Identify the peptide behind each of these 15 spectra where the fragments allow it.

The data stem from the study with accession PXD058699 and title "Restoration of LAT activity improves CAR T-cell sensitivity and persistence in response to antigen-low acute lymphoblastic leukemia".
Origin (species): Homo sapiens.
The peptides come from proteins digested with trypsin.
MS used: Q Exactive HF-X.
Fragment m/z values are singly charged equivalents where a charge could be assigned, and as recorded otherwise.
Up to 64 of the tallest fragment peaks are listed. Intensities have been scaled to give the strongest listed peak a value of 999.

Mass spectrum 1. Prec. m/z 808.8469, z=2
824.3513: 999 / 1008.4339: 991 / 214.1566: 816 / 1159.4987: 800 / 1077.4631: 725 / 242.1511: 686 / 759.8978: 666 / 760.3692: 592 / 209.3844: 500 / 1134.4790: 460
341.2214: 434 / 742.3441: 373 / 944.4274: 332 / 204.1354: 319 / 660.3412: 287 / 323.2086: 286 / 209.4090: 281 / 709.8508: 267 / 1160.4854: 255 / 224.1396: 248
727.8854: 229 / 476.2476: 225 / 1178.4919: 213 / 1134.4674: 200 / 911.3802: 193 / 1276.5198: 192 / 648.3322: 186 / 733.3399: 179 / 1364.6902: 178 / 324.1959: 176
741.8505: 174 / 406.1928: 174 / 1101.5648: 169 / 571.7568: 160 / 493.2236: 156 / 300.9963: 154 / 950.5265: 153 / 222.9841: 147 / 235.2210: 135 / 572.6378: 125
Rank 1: QLVTS[Phospho]PSPM[Oxidation]SSSDGK - high, 95%; else QLVT[Phospho]SPSPM[Oxidation]SSSDGK - very low, 5%
Positional isomers that this scan does not fully resolve.
Protein's organism: Homo sapiens; Residues the ladder does not order: Q1-L2, T4-S5, P8-S10, S12-D13, G14-K15
Ions assigned (top candidate):
ion	m/z
y2	204.1354
a2	214.1566
b2-H2O	224.1396
b2	242.1511
b3-H2O	323.2086
b3-NH3	324.1959
b3	341.2214
y4	406.1928
y5	493.2236
y8	824.3513
y9	911.3802
y10	1008.4339
y11-H3PO4	1077.4631
y12-H3PO4	1178.4919

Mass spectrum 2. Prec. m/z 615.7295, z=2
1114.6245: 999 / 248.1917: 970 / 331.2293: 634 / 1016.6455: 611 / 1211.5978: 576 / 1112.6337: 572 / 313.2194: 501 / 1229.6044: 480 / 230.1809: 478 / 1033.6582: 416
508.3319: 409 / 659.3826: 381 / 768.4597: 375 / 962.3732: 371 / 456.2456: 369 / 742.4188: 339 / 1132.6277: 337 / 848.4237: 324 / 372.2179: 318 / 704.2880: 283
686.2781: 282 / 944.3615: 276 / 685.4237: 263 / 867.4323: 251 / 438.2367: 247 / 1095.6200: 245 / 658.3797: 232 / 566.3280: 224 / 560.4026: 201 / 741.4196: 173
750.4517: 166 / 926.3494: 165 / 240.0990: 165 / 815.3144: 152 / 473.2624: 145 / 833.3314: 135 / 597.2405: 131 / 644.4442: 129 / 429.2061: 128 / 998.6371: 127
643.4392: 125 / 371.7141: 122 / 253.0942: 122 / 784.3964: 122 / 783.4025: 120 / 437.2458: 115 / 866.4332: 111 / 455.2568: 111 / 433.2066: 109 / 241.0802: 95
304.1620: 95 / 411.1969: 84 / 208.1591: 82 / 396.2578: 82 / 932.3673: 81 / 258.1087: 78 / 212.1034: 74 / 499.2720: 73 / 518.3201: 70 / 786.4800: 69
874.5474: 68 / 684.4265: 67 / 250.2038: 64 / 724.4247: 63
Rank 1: AVEES[Phospho]SDEER - moderate, 65%; else AVEESS[Phospho]DEER - very low, 25%
Positional isomers that this scan does not fully resolve.
Protein's organism: Homo sapiens
Ions assigned (top candidate):
ion	m/z
y2	304.1620
b4	429.2061
y3	433.2066
y6-H3PO4	704.2880
y7-H3PO4	833.3314
y8-H3PO4	962.3732

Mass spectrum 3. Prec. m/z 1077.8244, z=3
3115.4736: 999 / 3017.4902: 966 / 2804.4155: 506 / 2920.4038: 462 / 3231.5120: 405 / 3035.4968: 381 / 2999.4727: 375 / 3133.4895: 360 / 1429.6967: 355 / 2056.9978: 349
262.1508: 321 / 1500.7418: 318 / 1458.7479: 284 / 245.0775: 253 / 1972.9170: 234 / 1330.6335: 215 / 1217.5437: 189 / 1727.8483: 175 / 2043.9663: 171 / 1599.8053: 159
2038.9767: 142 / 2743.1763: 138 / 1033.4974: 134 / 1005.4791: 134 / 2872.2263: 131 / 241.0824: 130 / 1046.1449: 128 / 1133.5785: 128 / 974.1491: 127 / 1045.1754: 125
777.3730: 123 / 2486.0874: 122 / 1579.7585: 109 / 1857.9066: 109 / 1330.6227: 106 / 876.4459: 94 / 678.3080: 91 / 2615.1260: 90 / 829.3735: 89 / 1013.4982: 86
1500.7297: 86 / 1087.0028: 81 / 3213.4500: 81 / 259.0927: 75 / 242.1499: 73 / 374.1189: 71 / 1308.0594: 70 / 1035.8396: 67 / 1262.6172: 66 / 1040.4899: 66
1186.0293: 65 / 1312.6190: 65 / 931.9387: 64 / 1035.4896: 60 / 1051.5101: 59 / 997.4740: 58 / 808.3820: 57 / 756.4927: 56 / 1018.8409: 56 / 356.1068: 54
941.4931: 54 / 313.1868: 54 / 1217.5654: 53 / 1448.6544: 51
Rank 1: GSS[Phospho]PSIRPIQGSQGSSS[Phospho]PVEKEVVEATDSR - very low, 30%; else GSS[Phospho]PSIRPIQGS[Phospho]QGSSSPVEKEVVEATDSR - very low, 5%; else GSS[Phospho]PSIRPIQGSQGS[Phospho]SSPVEKEVVEATDSR - very low, 5%; else GS[Phospho]SPSIRPIQGSQGSSS[Phospho]PVEKEVVEATDSR - very low, 5%
Positional isomers that this scan does not fully resolve.
Ions assigned (top candidate):
ion	m/z
y2	262.1508
y6	678.3080
y7	777.3730
y8	876.4459
y9	1005.4791
precursor-H3PO4^3	1045.1754
y10	1133.5785
y11	1262.6172
y13	1458.7479
y27	2920.4038

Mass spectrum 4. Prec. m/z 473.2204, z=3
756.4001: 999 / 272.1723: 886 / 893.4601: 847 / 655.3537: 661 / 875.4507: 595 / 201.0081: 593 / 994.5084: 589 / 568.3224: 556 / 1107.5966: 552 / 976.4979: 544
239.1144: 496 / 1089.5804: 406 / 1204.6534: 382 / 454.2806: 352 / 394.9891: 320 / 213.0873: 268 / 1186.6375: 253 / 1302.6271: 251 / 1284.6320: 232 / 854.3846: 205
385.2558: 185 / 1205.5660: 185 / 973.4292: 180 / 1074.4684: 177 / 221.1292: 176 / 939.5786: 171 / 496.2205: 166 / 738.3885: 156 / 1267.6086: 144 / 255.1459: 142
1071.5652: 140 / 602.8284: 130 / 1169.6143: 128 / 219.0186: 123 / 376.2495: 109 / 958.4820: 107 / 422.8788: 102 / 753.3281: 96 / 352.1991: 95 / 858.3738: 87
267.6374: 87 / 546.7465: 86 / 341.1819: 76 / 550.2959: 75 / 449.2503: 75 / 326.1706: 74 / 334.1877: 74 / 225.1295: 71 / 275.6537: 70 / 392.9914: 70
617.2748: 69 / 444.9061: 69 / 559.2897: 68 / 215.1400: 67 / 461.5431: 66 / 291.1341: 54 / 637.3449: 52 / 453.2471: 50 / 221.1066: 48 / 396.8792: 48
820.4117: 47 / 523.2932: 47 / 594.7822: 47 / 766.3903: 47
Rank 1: DPLTHTSNS[Phospho]LPR - very high, 98%
Protein's organism: Homo sapiens; Residues the ladder does not order: S7-S9, P11-R12
Ions assigned:
ion	m/z
b2	213.0873
int(LT)	215.1400
int(TH)	239.1144
y2-NH3	255.1459
y2	272.1723
b3	326.1706
int(LTH-H2O)	334.1877
int(LTH)	352.1991
y3	385.2558
int(PLTH)	449.2503
int(LTHT)	453.2471
y4-H3PO4	454.2806
y8^2	496.2205
y9^2	546.7465
int(PLTHT)	550.2959
y5-H3PO4	568.3224
y10-NH3^2	594.7822
y11-H3PO4^2	602.8284
y6-H3PO4	655.3537
y6	753.3281
y7-H3PO4	756.4001
y7	854.3846
y8-H3PO4	893.4601
y8-H2O	973.4292
y9-H3PO4	994.5084
y9-H2O	1074.4684
y10-H3PO4	1107.5966
y11-H3PO4	1204.6534
y10	1205.5660
y11	1302.6271

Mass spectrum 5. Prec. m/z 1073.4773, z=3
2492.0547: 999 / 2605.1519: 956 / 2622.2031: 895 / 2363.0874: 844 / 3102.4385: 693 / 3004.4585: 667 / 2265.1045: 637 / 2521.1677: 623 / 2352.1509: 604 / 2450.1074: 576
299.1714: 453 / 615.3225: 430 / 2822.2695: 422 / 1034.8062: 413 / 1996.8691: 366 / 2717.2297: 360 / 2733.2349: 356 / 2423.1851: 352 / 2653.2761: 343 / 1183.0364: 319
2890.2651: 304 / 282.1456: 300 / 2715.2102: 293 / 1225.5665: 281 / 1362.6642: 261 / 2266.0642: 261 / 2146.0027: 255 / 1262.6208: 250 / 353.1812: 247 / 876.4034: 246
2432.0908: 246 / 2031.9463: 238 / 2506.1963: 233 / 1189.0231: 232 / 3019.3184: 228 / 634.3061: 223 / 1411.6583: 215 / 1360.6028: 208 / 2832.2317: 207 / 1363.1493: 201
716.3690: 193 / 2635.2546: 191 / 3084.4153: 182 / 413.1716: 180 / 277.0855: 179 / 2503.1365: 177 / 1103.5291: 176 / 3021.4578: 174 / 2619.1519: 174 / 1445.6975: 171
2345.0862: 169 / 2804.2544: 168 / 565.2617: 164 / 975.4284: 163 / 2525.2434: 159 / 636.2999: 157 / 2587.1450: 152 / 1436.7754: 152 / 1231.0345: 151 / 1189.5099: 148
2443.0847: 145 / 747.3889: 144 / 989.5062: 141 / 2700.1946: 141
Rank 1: QGLAETASPVAVSLRS[Phospho]DGS[Phospho]ENLC[Carbamidomethyl]TPQQSR - low, 50%; else QGLAETASPVAVS[Phospho]LRS[Phospho]DGSENLC[Carbamidomethyl]TPQQSR - very low, 20%; else QGLAETASPVAVS[Phospho]LRSDGS[Phospho]ENLC[Carbamidomethyl]TPQQSR - very low, 15%
Positional isomers that this scan does not fully resolve.
Protein's organism: Homo sapiens
Ions assigned (top candidate):
ion	m/z
b3-NH3	282.1456
b3	299.1714
b4-NH3	353.1812
y5	615.3225
y6	716.3690
y7	876.4034
y9	1103.5291
y22-H3PO4^2	1225.5665
y21^2	1231.0345
y24^2	1360.6028
y26-H3PO4^2	1411.6583
y17-H3PO4	1996.8691
y21-H3PO4	2363.0874
y21-H2O	2443.0847
y22-H3PO4	2450.1074
y23-H3PO4	2521.1677
y23	2619.1519
y24-H3PO4	2622.2031
y26-H3PO4	2822.2695
y25-NH3	2832.2317

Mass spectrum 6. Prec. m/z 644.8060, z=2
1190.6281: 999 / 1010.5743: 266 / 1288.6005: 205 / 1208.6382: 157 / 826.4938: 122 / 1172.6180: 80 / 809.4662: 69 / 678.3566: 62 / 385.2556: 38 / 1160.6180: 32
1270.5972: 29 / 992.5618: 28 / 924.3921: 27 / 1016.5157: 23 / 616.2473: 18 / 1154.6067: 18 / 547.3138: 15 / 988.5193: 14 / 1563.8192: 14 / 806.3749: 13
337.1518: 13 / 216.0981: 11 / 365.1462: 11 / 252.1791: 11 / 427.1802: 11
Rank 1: [Gln->pyro-Glu]-QS[Phospho]PSPSTRPIR - high, 85%
Protein's organism: Homo sapiens; Residues the ladder does not order: Q1-S2, P3-S4, P5-R8, P9-R11
Ions assigned:
ion	m/z
b4-H3PO4	365.1462
y3	385.2556
b8-H3PO4	806.3749
y7-NH3	809.4662
y7	826.4938
y9-H2O	992.5618
y9	1010.5743
b10-H3PO4	1016.5157
precursor	1288.6005

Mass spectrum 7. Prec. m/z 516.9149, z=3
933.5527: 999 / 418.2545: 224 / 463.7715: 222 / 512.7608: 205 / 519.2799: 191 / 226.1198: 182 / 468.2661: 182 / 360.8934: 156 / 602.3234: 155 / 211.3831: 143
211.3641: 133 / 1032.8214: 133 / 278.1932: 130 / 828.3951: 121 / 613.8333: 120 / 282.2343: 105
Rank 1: SPQPDPVKT[Phospho]PTSSK - high, 85%
Protein's organism: Homo sapiens; Residues the ladder does not order: S1-D5, P6-V7, K8-T9, P10-K14
Ions assigned:
ion	m/z
y9-H3PO4^2	463.7715
y9^2	512.7608
y5	519.2799
y6-H3PO4	602.3234
y7	828.3951

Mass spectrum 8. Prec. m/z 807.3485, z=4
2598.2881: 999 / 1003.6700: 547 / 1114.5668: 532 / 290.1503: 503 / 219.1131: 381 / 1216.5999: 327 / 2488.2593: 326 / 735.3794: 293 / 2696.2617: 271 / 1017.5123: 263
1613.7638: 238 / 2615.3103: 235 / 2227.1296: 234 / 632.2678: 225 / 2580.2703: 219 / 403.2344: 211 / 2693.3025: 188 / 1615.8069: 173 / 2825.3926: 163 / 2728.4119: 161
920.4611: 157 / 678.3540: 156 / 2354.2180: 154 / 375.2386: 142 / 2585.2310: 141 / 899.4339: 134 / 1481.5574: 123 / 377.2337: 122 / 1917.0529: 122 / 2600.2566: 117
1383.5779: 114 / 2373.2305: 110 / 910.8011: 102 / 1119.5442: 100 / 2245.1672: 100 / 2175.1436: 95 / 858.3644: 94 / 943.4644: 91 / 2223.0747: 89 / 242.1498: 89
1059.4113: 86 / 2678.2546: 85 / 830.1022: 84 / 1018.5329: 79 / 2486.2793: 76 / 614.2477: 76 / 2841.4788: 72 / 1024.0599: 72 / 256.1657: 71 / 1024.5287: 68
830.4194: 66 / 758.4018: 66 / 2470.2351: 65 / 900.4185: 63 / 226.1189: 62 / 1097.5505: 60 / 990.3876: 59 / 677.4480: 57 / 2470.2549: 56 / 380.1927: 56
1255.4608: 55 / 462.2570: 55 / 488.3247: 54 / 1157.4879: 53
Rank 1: RHS[Phospho]VSEMTSC[Carbamidomethyl]PEPQGFSDPPGQGPTGTFR - low, 50%; else RHSVS[Phospho]EMTSC[Carbamidomethyl]PEPQGFSDPPGQGPTGTFR - very low, 30%
Positional isomers that this scan does not fully resolve.
Protein's organism: Homo sapiens
Ions assigned (top candidate):
ion	m/z
b4-H3PO4	462.2570
y6	678.3540
y7	735.3794
y9	920.4611
b8-H2O	990.3876
y10	1017.5123
y11	1114.5668
b10-H3PO4	1157.4879
b10	1255.4608
b12-H3PO4	1383.5779
b12	1481.5574

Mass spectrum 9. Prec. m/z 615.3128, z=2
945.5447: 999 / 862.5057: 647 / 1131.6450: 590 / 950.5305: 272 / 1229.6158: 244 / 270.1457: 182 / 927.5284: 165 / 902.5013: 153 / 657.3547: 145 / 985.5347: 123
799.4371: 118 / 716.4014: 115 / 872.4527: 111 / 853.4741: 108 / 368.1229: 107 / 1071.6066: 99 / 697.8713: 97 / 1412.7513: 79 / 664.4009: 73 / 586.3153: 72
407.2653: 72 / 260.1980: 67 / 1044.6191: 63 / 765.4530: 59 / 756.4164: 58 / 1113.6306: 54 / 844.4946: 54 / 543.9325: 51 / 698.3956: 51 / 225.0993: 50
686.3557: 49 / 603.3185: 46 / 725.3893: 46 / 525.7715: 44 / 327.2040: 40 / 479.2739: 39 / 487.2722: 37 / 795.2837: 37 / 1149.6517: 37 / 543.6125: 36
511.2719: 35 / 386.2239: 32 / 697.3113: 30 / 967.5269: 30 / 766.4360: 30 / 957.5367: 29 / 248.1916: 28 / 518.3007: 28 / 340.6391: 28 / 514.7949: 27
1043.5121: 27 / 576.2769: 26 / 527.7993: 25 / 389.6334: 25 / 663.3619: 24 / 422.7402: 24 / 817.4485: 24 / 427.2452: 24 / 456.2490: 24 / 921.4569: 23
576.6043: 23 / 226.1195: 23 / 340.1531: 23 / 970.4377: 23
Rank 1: SVT[Phospho]PTKEFLK - high, 95%
Protein's organism: Homo sapiens; Residues the ladder does not order: S1-V2, K6-E7, L9-K10
Ions assigned:
ion	m/z
y2	260.1980
b3-H3PO4	270.1457
int(PTK)	327.2040
b3	368.1229
y3	407.2653
int(PTKE)	456.2490
y4-H2O	518.3007
int(PTKEF)	603.3185
y5	664.4009
int(PTKEFL)	716.4014
b7-H3PO4	725.3893
y6	765.4530
y7-H2O	844.4946
y7	862.5057
b8-H3PO4	872.4527
y8-H3PO4	945.5447
b8	970.4377
b9-H3PO4	985.5347
y8	1043.5121
y9-H3PO4	1044.6191
precursor	1229.6158

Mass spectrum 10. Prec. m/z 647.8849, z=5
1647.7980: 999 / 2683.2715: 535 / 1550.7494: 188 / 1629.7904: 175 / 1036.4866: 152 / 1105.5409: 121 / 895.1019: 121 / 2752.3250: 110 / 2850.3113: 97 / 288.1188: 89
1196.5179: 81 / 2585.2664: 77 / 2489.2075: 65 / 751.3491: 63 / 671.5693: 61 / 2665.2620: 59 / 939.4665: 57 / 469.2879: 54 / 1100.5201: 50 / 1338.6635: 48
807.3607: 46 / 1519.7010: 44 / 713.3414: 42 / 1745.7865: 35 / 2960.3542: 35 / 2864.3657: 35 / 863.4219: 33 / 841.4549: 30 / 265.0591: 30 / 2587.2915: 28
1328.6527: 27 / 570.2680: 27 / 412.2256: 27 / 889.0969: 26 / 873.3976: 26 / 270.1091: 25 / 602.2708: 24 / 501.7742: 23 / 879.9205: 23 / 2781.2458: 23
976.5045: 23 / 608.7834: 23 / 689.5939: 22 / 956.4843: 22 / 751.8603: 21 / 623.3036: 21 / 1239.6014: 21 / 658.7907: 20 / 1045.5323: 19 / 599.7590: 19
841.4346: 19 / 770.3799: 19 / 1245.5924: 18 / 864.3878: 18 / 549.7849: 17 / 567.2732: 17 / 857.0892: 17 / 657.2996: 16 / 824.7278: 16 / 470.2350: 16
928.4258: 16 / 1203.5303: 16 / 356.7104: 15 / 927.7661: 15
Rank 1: TGEPS[Phospho]PPHDILHEPPDVVS[Phospho]DDEKDHGKK - high, 90%
Protein's organism: Homo sapiens; Residues the ladder does not order: T1-E3, P4-P7, H8-E13, P14-D20, K23-D24, H25-K28
Ions assigned:
ion	m/z
int(PS[Phospho])	265.0591
b3-H2O	270.1091
b3	288.1188
y6^2	356.7104
y7-H2O^2	412.2256
y4	469.2879
y8-NH3^2	470.2350
y7	841.4549
y15-H2O^2	864.3878
y15^2	873.3976
y8-NH3	939.4665
y8	956.4843
y11-H3PO4	1239.6014
y21^2	1245.5924
y12-H3PO4	1338.6635
y14-H3PO4	1550.7494
y15-H3PO4	1647.7980
y15	1745.7865
y22-H3PO4	2489.2075
y25-H3PO4	2850.3113

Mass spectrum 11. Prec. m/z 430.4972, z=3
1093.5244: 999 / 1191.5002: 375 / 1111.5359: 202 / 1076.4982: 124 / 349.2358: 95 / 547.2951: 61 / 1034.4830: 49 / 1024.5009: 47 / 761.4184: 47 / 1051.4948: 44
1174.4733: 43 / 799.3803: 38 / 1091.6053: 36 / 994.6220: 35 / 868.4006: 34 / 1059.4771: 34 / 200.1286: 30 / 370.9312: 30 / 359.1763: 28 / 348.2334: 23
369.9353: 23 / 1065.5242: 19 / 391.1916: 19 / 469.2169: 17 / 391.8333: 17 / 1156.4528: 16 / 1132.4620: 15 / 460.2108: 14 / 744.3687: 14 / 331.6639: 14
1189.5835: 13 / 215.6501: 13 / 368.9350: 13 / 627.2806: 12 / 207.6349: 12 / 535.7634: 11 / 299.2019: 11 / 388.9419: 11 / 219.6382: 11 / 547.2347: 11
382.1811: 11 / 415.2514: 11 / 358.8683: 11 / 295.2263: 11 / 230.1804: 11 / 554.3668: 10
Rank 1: S[Phospho]RS[Phospho]HDRSER - high, 90%
Protein's organism: Homo sapiens; Residues the ladder does not order: S1-S3, S7-R9
Ions assigned:
ion	m/z
y5^2	331.6639
y3	391.1916
y4	547.2951
y6	799.3803
y7-H3PO4	868.4006
y8-H3PO4	1024.5009

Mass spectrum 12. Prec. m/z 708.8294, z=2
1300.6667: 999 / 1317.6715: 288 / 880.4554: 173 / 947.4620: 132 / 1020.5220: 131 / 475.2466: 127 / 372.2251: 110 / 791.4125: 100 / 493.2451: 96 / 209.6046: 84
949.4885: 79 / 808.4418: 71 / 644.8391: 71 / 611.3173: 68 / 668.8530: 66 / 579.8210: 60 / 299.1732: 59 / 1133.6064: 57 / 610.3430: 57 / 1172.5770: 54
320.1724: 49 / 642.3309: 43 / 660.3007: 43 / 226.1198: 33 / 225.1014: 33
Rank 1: RYPSSISSS[Phospho]PQK - moderate, 70%; else RYPSSISS[Phospho]SPQK - very low, 10%
Positional isomers that this scan does not fully resolve.
Ions assigned (top candidate):
ion	m/z
b2	320.1724
y3	372.2251
b7	791.4125
b9-H3PO4	947.4620
b11-H3PO4	1172.5770

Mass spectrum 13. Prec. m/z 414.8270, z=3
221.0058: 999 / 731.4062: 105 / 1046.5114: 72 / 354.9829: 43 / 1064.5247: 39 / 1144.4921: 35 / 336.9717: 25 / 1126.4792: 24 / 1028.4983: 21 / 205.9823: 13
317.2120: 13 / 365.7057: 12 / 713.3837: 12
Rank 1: ERS[Phospho]RS[Phospho]YER - very low, 25%; else ERSRS[Phospho]Y[Phospho]ER - very low, 20%; else ERS[Phospho]RSY[Phospho]ER - very low, 15%
Positional isomers that this scan does not fully resolve.
Ions assigned (top candidate): no ion series assigned

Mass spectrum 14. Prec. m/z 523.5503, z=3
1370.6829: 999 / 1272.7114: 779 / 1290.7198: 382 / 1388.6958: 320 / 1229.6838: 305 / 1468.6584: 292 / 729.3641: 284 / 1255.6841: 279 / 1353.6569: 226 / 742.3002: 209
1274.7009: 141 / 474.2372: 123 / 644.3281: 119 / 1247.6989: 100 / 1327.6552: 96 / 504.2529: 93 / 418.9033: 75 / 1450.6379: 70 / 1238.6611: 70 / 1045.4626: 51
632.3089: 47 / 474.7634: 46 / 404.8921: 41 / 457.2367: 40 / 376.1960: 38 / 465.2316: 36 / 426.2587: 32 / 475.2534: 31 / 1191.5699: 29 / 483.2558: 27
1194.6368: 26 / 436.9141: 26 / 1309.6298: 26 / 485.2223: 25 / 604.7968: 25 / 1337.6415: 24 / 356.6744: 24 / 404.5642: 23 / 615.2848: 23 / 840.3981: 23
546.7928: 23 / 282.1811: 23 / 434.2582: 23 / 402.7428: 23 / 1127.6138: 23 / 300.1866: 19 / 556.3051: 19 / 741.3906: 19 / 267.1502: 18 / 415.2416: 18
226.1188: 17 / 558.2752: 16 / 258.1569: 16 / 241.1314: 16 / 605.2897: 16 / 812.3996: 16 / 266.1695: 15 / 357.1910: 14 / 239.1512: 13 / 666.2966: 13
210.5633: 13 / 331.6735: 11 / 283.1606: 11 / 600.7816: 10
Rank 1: TRHS[Phospho]PT[Phospho]PQQSNR - high, 85%
Protein's organism: Homo sapiens; Residues the ladder does not order: T1-R2, H3-T6, S10-R12
Ions assigned:
ion	m/z
b2-NH3	241.1314
b2	258.1569
y6-NH3^2	356.6744
y3	376.1960
y4	504.2529
y5-NH3	615.2848
y5	632.3089
y6	729.3641
b6-H3PO4	742.3002
y7-H3PO4	812.3996

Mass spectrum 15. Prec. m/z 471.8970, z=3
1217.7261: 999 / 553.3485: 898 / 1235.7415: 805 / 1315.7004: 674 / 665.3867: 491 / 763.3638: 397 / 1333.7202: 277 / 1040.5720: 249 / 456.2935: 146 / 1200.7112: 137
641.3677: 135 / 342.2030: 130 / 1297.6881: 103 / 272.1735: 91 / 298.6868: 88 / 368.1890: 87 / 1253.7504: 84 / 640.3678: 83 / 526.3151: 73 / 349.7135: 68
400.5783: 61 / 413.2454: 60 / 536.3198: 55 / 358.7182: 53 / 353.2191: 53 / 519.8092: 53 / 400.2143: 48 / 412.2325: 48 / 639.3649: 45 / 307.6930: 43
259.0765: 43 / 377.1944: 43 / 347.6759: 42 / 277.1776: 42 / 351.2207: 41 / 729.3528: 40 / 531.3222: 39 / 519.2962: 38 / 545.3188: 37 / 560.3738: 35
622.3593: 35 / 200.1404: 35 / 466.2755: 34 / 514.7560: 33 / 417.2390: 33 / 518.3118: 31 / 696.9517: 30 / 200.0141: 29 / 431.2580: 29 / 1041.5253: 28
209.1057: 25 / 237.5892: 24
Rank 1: RS[Phospho]LTRS[Phospho]PPAIR - low, 55%; else RSLT[Phospho]RS[Phospho]PPAIR - very low, 30%
Positional isomers that this scan does not fully resolve.
Protein's organism: Homo sapiens
Ions assigned (top candidate):
ion	m/z
y5^2	277.1776
b5-H3PO4^2	298.6868
b5^2	347.6759
y4	456.2935
b9-H3PO4^2	514.7560
y5-NH3	536.3198
y5	553.3485
y6-H3PO4	622.3593
b6-H3PO4	763.3638